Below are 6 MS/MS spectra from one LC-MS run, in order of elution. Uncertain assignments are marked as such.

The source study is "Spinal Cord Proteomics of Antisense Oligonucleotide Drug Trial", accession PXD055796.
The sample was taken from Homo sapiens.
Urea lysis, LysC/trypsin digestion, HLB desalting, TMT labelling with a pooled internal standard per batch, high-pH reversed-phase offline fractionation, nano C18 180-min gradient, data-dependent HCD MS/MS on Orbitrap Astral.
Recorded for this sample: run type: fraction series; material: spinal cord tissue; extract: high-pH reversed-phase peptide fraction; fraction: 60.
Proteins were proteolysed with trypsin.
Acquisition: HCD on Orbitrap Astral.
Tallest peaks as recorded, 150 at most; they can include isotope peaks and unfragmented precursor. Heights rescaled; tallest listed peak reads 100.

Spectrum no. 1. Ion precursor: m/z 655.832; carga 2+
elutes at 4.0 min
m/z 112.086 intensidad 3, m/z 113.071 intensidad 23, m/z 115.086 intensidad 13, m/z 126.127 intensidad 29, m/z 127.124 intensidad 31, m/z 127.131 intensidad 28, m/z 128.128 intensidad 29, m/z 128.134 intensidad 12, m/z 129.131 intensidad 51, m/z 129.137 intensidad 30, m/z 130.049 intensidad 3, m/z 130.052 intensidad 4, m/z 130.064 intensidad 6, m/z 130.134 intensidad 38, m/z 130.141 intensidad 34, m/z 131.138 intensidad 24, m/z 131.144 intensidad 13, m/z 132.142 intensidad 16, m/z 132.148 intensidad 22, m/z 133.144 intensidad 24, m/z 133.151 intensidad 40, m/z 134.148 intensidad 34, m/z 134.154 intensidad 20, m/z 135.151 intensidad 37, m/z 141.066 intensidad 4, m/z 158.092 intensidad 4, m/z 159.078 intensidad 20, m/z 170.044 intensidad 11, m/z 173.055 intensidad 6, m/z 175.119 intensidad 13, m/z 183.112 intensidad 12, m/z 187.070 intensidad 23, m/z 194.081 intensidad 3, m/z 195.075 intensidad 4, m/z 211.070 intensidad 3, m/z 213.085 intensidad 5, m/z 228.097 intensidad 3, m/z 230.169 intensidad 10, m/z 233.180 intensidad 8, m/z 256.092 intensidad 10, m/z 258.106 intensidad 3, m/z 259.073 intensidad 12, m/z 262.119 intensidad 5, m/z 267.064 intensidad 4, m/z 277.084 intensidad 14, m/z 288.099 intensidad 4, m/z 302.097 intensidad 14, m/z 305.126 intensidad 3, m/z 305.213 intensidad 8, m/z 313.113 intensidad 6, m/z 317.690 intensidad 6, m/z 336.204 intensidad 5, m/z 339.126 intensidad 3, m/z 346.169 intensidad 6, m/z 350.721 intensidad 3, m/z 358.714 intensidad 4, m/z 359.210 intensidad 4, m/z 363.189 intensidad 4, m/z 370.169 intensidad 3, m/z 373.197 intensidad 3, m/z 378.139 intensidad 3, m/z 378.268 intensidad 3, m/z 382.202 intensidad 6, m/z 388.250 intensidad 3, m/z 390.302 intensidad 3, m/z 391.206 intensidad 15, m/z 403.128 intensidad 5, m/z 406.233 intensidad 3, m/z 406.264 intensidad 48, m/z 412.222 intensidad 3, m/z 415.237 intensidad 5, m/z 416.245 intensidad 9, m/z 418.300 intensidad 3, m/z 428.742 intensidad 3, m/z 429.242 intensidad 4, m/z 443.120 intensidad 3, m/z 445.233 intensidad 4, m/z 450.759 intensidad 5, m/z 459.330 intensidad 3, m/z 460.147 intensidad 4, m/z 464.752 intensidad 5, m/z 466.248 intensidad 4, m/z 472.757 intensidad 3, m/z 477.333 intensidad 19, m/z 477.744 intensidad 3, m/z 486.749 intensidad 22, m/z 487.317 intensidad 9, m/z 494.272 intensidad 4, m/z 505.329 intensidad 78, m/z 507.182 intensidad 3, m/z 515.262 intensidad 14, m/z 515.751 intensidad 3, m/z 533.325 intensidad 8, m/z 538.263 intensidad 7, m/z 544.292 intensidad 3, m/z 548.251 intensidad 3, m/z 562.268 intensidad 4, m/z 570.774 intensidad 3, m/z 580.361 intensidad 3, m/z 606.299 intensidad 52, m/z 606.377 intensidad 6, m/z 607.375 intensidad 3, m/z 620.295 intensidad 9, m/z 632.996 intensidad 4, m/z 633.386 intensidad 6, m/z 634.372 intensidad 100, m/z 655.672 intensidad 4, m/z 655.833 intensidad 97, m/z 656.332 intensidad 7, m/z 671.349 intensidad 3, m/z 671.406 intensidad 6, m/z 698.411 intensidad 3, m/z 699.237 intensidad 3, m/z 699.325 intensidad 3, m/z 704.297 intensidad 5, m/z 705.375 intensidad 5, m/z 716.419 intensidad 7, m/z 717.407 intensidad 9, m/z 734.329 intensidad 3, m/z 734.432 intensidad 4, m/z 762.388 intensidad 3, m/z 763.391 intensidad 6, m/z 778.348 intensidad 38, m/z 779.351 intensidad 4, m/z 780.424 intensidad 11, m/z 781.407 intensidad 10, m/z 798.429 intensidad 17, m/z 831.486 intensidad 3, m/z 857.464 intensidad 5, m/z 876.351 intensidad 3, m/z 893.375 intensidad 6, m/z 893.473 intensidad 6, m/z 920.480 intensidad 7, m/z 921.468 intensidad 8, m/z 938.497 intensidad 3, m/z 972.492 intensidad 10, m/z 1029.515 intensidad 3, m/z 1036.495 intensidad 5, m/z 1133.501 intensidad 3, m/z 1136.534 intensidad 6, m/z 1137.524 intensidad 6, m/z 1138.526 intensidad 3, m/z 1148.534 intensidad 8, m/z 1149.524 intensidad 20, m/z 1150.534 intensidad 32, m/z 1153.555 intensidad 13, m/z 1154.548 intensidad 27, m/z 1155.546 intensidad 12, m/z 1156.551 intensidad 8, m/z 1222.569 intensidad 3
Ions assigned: none
Possible identities: unidentified

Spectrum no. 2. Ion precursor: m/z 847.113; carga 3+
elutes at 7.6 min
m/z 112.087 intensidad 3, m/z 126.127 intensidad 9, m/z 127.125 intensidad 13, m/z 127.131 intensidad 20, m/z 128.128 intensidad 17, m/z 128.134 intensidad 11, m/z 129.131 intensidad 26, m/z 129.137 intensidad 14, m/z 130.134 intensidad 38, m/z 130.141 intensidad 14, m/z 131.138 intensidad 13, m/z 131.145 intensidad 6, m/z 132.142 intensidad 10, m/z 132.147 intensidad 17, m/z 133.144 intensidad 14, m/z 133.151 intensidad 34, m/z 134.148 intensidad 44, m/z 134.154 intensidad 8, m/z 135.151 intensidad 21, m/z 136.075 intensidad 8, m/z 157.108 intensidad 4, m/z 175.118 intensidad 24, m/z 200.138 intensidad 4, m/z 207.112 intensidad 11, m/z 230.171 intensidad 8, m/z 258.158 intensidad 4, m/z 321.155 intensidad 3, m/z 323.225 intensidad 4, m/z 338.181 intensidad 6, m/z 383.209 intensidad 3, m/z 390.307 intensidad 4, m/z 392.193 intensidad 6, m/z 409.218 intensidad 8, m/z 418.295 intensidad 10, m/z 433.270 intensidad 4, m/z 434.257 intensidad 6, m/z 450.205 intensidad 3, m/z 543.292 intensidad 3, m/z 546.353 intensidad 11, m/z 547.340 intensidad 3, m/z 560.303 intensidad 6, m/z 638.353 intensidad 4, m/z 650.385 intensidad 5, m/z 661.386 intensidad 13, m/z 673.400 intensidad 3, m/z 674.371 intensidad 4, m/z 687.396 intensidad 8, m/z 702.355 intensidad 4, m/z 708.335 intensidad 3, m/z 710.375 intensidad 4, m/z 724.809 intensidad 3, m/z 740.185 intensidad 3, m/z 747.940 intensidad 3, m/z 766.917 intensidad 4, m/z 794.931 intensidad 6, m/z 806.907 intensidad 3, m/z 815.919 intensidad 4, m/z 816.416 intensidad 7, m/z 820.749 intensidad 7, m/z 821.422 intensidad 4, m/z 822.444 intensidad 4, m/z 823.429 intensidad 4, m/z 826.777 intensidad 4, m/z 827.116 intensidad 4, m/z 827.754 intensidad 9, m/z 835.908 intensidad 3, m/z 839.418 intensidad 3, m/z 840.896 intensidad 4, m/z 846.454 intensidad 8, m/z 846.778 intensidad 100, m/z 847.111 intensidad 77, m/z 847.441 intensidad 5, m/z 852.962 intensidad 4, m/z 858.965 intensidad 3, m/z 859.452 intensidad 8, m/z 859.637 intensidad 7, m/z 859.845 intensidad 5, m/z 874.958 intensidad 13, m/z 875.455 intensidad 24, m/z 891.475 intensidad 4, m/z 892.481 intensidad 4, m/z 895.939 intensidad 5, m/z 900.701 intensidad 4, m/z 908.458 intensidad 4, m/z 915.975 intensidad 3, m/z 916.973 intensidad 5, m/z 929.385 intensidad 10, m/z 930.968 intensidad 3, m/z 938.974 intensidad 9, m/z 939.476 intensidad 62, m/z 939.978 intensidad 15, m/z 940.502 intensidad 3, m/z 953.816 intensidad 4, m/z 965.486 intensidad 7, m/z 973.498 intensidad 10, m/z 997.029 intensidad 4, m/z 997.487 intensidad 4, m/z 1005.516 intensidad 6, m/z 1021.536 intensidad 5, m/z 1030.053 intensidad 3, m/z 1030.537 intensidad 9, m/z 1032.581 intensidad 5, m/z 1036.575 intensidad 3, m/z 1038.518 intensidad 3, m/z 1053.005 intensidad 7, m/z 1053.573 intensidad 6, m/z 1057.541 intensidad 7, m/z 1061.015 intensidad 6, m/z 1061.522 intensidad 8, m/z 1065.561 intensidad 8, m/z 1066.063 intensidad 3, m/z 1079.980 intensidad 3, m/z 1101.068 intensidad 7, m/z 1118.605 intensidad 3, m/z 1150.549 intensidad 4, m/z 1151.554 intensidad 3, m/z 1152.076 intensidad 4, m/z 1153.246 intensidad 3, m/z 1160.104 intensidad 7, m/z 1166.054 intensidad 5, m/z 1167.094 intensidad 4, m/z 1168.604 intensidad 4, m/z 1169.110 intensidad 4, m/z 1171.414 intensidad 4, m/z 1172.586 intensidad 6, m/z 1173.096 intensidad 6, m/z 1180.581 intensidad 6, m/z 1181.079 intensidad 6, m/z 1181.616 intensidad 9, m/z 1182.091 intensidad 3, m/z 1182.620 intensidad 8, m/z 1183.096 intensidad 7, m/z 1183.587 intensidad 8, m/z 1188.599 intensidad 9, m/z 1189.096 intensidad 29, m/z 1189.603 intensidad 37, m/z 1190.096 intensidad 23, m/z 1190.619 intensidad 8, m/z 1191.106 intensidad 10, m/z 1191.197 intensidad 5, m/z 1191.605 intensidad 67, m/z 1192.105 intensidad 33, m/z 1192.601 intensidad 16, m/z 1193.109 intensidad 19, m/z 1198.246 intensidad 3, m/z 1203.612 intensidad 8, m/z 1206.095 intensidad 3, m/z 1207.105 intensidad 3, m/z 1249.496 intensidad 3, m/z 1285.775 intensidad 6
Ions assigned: none
Possible identities: no confident match
Part of the spectrum fits: [TMTpro]-LQDETNLRLEAENNLAAYR, 3+, precursor 846.44. Ions: y1 175.12, y2 338.18, y3 409.22, b3 661.39, y7 821.42, b5 891.48, b6 1005.52, b7 1118.61, y10 1150.55

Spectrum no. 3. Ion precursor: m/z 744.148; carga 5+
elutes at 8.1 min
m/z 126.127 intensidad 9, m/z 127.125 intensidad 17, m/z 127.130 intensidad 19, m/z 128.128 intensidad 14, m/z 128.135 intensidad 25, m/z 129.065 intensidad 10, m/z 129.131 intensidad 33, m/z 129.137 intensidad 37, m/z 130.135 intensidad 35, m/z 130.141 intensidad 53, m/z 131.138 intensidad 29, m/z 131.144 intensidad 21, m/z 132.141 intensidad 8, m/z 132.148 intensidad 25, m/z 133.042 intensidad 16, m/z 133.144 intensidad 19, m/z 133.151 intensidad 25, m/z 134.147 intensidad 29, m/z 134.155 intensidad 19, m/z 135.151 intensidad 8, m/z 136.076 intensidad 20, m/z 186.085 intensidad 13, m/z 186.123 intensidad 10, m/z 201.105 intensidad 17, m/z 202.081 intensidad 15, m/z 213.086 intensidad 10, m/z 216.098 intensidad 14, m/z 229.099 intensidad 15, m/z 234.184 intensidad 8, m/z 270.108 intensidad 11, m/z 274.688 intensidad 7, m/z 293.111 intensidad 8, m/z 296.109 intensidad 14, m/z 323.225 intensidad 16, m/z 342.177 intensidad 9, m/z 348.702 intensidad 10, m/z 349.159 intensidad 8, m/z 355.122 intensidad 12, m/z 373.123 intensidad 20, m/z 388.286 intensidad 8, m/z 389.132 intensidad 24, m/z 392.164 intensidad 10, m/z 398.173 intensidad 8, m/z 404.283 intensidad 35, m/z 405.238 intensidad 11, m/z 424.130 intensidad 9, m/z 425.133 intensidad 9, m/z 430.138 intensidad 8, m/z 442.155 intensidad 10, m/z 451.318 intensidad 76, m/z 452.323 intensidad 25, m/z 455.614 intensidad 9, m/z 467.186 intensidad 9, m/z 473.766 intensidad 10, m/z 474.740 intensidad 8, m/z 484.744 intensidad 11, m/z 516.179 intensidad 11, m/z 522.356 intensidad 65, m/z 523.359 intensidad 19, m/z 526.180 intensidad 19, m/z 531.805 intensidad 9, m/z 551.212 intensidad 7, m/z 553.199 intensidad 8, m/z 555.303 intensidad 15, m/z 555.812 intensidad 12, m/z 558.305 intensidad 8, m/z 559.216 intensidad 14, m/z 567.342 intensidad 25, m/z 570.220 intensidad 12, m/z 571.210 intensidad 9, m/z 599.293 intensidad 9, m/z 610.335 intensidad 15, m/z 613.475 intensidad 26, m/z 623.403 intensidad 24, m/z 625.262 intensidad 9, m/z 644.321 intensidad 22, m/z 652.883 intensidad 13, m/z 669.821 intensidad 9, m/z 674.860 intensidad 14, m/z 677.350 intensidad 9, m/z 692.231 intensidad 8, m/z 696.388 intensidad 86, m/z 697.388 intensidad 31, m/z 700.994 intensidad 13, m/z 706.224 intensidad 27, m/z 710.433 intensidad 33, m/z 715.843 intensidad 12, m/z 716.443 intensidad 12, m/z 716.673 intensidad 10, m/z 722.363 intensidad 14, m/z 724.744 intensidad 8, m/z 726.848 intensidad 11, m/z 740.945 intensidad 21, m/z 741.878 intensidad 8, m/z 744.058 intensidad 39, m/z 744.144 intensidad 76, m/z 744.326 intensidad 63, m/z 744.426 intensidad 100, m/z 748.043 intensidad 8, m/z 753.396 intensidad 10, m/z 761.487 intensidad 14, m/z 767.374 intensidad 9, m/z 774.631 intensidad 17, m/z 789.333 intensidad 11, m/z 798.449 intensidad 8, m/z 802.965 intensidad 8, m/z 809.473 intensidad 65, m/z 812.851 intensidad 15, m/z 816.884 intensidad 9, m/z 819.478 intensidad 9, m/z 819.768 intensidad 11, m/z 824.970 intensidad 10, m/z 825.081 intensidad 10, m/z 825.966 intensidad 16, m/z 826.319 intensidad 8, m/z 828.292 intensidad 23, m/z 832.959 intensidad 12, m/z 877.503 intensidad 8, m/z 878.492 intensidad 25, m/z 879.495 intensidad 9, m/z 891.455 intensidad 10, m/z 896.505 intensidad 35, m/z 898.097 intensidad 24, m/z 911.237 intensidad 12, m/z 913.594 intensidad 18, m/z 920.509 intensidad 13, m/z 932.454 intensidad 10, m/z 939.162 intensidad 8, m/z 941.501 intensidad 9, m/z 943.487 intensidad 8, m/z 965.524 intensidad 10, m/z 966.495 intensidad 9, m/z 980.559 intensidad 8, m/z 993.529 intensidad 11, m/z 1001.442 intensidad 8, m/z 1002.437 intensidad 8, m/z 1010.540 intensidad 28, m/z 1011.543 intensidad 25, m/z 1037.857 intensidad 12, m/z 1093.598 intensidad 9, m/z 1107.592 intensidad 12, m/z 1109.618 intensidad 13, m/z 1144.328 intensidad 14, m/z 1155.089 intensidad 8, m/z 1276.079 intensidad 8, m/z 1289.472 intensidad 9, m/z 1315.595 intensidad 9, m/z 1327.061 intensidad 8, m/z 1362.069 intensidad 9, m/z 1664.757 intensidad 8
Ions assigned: none
Possible identities: none found
Part of the spectrum fits: [TMTpro]-VYELSNVQEDSQPMC[Carbamidomethyl]YSNC[Carbamidomethyl]PDGQSTAK[TMTpro], 5+, precursor 743.95. Ions: y1 451.32, y2 522.36, y3 623.40, b3 696.39, y4 710.43, b4 809.47, b5 896.51, y7 1010.54, y8 1107.59, b7 1109.62

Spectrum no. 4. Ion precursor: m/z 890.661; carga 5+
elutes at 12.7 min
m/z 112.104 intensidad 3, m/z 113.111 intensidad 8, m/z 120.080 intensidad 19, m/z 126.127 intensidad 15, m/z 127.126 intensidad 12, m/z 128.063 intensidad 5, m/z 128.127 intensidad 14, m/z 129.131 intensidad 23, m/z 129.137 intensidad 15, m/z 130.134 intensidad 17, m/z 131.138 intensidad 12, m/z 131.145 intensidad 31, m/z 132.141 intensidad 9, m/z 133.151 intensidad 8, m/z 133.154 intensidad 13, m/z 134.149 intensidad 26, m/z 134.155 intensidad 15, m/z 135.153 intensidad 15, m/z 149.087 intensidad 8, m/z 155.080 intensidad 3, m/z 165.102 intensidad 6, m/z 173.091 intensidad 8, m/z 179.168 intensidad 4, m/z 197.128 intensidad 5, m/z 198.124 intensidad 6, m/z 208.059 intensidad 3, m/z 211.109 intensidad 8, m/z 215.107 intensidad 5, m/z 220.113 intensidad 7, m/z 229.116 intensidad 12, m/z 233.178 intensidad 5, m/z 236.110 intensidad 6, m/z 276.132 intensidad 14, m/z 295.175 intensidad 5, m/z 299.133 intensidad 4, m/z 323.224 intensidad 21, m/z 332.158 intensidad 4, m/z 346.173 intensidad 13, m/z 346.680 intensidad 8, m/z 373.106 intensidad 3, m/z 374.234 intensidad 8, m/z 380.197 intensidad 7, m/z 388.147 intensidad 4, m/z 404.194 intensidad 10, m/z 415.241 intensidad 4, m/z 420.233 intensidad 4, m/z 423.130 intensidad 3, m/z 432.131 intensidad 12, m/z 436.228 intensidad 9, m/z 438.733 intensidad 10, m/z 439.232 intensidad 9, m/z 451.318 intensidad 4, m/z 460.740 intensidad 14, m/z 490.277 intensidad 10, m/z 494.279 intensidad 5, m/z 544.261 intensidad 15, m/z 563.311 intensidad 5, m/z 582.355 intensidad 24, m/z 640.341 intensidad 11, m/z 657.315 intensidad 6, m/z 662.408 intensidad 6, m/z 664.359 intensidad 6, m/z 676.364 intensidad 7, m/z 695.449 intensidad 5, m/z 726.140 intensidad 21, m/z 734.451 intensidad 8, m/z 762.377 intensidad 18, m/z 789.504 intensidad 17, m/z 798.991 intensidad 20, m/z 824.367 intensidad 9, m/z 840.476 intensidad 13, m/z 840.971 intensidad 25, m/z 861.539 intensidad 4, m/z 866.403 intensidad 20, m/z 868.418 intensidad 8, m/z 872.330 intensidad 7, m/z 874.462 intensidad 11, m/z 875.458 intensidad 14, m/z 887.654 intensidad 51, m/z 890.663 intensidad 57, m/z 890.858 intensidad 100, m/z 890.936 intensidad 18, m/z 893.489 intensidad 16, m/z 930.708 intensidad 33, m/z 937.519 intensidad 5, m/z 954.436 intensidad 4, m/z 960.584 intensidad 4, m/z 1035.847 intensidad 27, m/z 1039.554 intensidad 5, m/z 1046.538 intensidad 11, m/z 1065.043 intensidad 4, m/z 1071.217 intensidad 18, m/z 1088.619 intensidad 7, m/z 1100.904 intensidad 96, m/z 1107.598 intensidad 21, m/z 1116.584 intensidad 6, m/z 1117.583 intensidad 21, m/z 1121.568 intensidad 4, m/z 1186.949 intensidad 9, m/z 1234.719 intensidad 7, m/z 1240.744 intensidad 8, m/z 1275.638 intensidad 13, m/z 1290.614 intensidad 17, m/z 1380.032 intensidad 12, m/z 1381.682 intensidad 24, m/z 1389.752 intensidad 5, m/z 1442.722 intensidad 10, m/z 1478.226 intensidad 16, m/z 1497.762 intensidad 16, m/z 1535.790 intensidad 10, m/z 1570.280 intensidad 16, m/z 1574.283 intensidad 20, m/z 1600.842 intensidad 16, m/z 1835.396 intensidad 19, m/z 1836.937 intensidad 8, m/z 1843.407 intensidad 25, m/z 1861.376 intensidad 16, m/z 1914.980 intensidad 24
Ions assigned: none
Possible identities: no confident match

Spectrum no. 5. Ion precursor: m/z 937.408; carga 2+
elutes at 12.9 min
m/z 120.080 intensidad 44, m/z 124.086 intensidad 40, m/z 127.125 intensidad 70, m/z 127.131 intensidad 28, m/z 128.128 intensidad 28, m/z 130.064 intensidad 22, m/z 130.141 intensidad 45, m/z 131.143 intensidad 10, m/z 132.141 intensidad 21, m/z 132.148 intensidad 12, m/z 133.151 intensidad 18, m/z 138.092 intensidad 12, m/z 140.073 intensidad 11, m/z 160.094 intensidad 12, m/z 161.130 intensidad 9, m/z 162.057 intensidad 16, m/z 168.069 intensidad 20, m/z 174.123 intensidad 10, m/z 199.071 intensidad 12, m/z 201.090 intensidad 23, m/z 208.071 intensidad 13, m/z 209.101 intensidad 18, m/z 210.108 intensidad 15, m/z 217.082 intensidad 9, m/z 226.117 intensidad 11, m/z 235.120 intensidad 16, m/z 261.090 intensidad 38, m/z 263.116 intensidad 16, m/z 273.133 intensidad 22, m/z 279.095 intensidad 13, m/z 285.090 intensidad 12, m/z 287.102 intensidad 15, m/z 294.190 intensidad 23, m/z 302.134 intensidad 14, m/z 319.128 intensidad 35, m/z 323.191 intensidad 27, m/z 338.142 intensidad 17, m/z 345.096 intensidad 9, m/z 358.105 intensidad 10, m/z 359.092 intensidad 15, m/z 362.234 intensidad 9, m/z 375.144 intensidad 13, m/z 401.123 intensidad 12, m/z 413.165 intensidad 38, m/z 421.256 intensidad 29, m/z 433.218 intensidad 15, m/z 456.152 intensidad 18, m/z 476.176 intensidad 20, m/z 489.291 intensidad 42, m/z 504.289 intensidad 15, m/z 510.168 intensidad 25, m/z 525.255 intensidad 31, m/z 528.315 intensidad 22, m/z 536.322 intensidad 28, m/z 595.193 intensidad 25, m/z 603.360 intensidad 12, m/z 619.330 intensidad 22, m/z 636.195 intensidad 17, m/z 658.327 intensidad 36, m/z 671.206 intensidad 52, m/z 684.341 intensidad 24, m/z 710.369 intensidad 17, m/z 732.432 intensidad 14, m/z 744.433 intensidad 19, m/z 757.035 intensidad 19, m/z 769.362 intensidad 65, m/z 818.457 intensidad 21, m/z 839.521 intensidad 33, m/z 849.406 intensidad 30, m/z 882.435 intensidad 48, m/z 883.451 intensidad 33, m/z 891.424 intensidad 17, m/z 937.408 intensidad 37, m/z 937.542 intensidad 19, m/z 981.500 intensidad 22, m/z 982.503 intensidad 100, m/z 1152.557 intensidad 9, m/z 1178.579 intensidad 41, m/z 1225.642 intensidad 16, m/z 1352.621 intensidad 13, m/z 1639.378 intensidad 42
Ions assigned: none
Possible identities: no peptide assigned

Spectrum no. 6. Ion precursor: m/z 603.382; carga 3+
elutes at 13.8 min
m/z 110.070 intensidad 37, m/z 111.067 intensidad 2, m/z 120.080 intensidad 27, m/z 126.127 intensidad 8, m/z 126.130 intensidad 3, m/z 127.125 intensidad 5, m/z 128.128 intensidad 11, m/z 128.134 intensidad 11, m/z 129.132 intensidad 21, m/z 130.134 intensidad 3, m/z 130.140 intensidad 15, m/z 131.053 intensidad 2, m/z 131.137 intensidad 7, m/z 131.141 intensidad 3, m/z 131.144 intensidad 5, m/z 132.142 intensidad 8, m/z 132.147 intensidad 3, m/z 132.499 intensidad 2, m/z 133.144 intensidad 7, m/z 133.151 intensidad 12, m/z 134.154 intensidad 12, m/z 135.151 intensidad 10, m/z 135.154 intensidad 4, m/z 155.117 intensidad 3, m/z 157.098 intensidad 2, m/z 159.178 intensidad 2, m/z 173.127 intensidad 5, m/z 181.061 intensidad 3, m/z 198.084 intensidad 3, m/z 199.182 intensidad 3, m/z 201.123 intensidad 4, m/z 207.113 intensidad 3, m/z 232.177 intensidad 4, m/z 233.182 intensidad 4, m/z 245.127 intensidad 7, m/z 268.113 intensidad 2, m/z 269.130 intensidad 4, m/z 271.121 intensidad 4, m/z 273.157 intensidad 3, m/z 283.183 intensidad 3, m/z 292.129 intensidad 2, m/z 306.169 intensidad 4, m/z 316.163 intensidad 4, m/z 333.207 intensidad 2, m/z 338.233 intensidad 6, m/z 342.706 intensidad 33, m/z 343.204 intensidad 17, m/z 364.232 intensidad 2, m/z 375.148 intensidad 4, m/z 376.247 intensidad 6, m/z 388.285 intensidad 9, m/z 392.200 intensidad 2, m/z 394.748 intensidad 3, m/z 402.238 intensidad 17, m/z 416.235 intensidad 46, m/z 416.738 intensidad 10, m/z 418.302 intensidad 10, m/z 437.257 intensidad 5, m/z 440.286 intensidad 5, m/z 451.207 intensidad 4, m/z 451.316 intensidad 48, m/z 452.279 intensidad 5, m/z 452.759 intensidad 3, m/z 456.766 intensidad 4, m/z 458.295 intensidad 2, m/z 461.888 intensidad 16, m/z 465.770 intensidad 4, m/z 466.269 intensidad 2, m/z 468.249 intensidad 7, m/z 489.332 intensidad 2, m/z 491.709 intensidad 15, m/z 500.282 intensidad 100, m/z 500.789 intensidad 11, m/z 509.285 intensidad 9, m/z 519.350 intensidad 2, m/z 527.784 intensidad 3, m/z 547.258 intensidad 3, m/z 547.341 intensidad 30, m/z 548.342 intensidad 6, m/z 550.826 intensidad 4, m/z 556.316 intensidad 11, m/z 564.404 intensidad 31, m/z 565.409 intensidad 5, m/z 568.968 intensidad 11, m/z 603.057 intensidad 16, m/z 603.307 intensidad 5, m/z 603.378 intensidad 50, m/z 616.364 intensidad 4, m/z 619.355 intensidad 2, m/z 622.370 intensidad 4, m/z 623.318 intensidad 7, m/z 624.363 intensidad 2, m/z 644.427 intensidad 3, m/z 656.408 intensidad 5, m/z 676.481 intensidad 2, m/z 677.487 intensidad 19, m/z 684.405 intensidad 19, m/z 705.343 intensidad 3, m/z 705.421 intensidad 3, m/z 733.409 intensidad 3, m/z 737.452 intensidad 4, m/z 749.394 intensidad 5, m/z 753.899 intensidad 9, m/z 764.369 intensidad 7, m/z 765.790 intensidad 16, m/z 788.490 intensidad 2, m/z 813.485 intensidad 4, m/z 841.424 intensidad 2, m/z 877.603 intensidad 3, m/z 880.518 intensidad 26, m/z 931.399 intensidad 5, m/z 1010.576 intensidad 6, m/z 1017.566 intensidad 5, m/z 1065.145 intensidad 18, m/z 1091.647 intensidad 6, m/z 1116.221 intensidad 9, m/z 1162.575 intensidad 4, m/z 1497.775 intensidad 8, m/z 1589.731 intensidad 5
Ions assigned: none
Possible identities: no reliable match